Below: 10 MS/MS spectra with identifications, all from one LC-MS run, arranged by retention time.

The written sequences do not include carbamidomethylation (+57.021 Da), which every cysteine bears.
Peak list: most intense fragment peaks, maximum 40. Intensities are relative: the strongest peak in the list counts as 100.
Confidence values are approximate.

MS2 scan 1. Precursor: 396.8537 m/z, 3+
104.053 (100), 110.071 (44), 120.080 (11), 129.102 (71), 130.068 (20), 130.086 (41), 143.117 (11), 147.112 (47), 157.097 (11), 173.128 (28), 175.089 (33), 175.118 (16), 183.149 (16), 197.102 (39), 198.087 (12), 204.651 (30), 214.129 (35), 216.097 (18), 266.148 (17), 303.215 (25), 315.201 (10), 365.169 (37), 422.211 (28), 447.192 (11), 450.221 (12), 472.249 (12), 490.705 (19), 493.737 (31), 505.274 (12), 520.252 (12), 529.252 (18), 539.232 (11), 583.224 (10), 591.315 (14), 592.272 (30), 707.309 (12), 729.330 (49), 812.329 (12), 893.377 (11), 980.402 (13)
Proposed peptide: MASGIHCEGVK, confident
Neutral mass: 1187.539 Da; Order not fixed by the main ion series: G4-I5, C7-V10
Peak assignments: y1 = 147.112; y5 = 592.272; y6 = 729.330; y6(2+) = 365.169; y8(2+) = 450.221; y9(2+) = 493.737; y10(2+) = 529.252; y1-H2O = 129.102; y1-NH3 = 130.086; y10-H2O(2+) = 520.252; a2 = 175.089; internal-GV = 157.097; internal-ASG-H2O = 198.087; internal-ASG = 216.097; imm(M) = 104.053; imm(H) = 110.071

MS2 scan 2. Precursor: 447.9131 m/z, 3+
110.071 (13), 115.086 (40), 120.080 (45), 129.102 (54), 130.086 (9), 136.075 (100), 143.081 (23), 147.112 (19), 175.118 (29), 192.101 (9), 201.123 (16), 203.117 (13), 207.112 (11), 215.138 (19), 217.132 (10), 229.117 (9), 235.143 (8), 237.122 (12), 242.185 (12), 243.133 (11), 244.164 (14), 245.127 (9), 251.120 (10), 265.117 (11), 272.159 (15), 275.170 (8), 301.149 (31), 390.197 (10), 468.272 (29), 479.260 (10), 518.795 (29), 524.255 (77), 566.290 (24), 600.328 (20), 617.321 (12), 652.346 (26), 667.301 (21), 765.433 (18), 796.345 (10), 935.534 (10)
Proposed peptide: AAYTGLLKPHDR, confident
Neutral mass: 1340.717 Da; Order not fixed by the main ion series: G5-L6, P9-D11
Peak assignments: y1 = 175.118; y4 = 524.255; y5 = 652.346; y6 = 765.433; y8 = 935.534; y8(2+) = 468.272; y9(2+) = 518.795; y10(2+) = 600.328; b2 = 143.081; a2 = 115.086; internal-YT-CO = 237.122; internal-LK = 242.185; internal-YT = 265.117; internal-TGL = 272.159; imm(H) = 110.071; imm(Y) = 136.075

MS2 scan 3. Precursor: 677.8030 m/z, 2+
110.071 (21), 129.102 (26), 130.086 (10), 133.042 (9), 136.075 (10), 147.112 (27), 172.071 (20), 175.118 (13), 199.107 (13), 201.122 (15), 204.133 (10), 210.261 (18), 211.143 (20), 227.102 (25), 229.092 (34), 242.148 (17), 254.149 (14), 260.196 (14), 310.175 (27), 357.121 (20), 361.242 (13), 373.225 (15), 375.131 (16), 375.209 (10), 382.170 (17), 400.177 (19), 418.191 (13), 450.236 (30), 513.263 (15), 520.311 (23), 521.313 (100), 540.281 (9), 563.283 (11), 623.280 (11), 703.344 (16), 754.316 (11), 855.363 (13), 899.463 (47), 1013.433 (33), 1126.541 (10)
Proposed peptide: NGGLGTTMGCTGTK, confident
Neutral mass: 1353.591 Da; Order not fixed by the main ion series: N1-G2, G5-T6, G9-T13
Peak assignments: y1 = 147.112; y6 = 623.280; y7 = 754.316; y8 = 855.363; y10 = 1013.433; b2 = 172.071; b3 = 229.092; y1-H2O = 129.102; y1-NH3 = 130.086; b5-NH3 = 382.170; imm(C(cam)) = 133.042

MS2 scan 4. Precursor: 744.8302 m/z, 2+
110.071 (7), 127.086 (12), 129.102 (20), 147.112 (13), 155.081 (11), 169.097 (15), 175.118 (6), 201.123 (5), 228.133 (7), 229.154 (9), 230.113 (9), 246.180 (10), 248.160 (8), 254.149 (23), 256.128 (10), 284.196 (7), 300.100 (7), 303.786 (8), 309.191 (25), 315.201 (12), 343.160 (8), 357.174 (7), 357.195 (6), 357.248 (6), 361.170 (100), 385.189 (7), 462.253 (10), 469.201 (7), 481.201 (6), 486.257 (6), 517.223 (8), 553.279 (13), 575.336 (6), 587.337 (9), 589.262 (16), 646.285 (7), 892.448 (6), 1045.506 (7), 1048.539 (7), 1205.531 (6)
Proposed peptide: GPECTNENPLETK, probable
Neutral mass: 1487.646 Da; Order not fixed by the main ion series: G1-P2, T5-N8, P9-E11
Peak assignments: y1 = 147.112; y2 = 248.160; y5 = 587.337; y9 = 1045.506; y10 = 1205.531; b2 = 155.081; y1-H2O = 129.102; a2 = 127.086; a3 = 256.128

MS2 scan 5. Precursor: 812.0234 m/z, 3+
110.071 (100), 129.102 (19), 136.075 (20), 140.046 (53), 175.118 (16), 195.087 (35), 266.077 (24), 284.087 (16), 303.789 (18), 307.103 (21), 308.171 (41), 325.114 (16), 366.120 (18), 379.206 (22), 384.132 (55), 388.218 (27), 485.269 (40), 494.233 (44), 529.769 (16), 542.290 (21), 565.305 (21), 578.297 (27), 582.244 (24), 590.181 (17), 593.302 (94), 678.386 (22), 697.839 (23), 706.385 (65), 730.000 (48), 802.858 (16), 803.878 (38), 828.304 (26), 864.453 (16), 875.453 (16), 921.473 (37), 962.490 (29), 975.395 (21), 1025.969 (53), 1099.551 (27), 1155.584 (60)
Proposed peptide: DMHGSWNPDTGHHSGLYGPPGSK, probable
Neutral mass: 2433.048 Da; Order not fixed by the main ion series: D1-M2, G4-N7, P8-D9, T10-H12, G15-Y17, P20-K23
Peak assignments: y4 = 388.218; y5 = 485.269; y6 = 542.290; y9 = 875.453; y10 = 962.490; y11 = 1099.551; y14(2+) = 697.839; y16(2+) = 803.878; y20(2+) = 1025.969; y21(3+) = 730.000; b3 = 384.132; b7 = 828.304; b18(2+) = 975.395; y1-H2O = 129.102; b3-H2O = 366.120; imm(H) = 110.071; imm(Y) = 136.075

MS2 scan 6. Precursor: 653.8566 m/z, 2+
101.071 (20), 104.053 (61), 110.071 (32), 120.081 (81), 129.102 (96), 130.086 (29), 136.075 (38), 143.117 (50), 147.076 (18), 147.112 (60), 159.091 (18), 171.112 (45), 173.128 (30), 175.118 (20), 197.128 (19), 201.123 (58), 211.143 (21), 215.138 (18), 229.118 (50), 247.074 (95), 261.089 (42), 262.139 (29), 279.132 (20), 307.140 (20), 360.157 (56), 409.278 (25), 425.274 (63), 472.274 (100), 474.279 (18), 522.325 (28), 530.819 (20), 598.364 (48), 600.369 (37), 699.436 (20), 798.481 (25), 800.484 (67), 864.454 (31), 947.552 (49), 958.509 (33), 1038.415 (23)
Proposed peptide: MDLFTVKPIDK, confident
Neutral mass: 1305.699 Da; Order not fixed by the main ion series: M1-D2, P8-I9
Peak assignments: y1 = 147.112; y2 = 262.139; y4 = 472.274; y5 = 600.369; y6 = 699.436; y7 = 800.484; y8 = 947.552; y8(2+) = 474.279; y9(2+) = 530.819; b2 = 247.074; b3 = 360.157; y1-H2O = 129.102; y1-NH3 = 130.086; internal-TV-CO = 173.128; internal-TV = 201.123; internal-PI = 211.143; internal-DL = 229.118; imm(M) = 104.053; imm(F) = 120.081

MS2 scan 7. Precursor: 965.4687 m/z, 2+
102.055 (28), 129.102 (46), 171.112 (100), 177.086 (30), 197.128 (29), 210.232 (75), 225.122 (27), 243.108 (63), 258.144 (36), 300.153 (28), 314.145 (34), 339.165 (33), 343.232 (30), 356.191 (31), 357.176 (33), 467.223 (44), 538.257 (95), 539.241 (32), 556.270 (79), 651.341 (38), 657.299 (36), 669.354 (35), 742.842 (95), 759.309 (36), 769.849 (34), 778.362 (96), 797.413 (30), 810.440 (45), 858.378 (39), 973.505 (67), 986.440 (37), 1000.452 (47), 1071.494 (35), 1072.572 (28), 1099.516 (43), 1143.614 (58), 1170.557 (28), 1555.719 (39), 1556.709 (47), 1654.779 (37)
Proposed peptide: ELNQALQDADKEEAVVAS, probable
Neutral mass: 1928.923 Da; Order not fixed by the main ion series: E1-N3, Q4-A5, D8-E13, A17-S18
Peak assignments: y2 = 177.086; b3 = 357.176; b5 = 556.270; b6 = 669.354; b7 = 797.413; b13(2+) = 742.842; b14 = 1555.719; b14(2+) = 778.362; b15 = 1654.779; y3-H2O = 258.144; b2-H2O = 225.122; b3-H2O = 339.165; b4-H2O = 467.223; b5-H2O = 538.257; b5-NH3 = 539.241; b6-H2O = 651.341; b14-NH3(2+) = 769.849; a1 = 102.055; internal-AV = 171.112; internal-NQ = 243.108; internal-EAV = 300.153; internal-NQA = 314.145; internal-LNQ = 356.191

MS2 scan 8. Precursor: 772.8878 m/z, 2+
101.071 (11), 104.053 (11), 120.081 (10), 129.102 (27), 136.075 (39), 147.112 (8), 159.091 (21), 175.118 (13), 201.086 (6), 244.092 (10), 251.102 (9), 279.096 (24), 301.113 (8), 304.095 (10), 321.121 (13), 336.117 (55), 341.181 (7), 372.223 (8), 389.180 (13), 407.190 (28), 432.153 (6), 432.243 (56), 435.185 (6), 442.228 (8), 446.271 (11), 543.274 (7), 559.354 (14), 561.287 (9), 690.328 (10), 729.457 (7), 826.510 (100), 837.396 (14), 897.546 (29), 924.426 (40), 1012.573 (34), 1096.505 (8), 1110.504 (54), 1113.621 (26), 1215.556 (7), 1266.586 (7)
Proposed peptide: MGDQTDAPGIIASLR, confident
Neutral mass: 1543.761 Da; Order not fixed by the main ion series: M1-D3, G9-I10, A12-L14
Peak assignments: y1 = 175.118; y4 = 446.271; y5 = 559.354; y7 = 729.457; y8 = 826.510; y9 = 897.546; y10 = 1012.573; y11 = 1113.621; b3 = 304.095; b4 = 432.153; internal-GDQ = 301.113; imm(Q) = 101.071; imm(M) = 104.053

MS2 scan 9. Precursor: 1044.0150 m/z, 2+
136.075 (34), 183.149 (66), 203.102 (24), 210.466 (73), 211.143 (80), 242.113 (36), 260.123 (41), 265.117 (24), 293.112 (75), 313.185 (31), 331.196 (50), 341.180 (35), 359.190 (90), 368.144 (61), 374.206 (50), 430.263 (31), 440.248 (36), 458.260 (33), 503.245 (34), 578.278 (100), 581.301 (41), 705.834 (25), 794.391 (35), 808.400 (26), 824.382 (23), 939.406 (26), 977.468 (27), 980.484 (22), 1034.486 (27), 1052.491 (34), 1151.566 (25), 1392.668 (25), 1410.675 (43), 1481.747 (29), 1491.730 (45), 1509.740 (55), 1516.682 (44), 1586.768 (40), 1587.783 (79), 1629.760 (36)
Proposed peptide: TTGVVLDAGDGVTHSVPIYEG, probable
Neutral mass: 2086.015 Da; Order not fixed by the main ion series: D7-S15, P17-I18, Y19-G21
Peak assignments: y3 = 368.144; y5 = 578.278; y15 = 1516.682; y16 = 1629.760; b2 = 203.102; b3 = 260.123; b4 = 359.190; b5 = 458.260; b15 = 1410.675; b15(2+) = 705.834; b16 = 1509.740; b3-H2O = 242.113; b4-H2O = 341.180; b5-H2O = 440.248; b15-H2O = 1392.668; b16-H2O = 1491.730; a4 = 331.196; a5 = 430.263; a16 = 1481.747; internal-PI-CO = 183.149; internal-PI = 211.143; internal-YE-CO = 265.117; internal-YE = 293.112; internal-PIY = 374.206; internal-PIYE = 503.245; imm(Y) = 136.075

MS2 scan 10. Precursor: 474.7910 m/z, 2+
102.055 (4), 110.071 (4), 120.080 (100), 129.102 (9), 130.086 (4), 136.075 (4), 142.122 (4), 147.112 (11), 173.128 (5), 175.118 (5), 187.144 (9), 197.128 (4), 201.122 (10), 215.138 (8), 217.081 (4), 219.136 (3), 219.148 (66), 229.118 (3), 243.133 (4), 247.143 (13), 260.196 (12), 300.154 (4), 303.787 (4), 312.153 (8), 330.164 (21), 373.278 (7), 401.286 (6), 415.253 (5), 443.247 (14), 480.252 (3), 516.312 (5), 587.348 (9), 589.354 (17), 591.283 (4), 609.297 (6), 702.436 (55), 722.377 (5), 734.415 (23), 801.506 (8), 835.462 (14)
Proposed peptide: FVLSELLK, confident
Neutral mass: 947.567 Da; Order not fixed by the main ion series: S4-E5
Peak assignments: y1 = 147.112; y2 = 260.196; y3 = 373.278; y5 = 589.354; y6 = 702.436; y7 = 801.506; b2 = 247.143; y1-H2O = 129.102; y1-NH3 = 130.086; a2 = 219.148; internal-LS-CO = 173.128; internal-LS = 201.122; internal-EL-CO = 215.138; internal-SE = 217.081; internal-EL = 243.133; internal-LSE-H2O = 312.153; internal-LSE = 330.164; internal-LSEL = 443.247; imm(E) = 102.055; imm(F) = 120.080

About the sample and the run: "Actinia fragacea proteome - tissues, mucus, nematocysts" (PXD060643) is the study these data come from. The sample analysed here came from Actinia fragacea. Proteins were subjected to digestion with trypsin. Spectra from Q Exactive HF, fragmentation method HCD.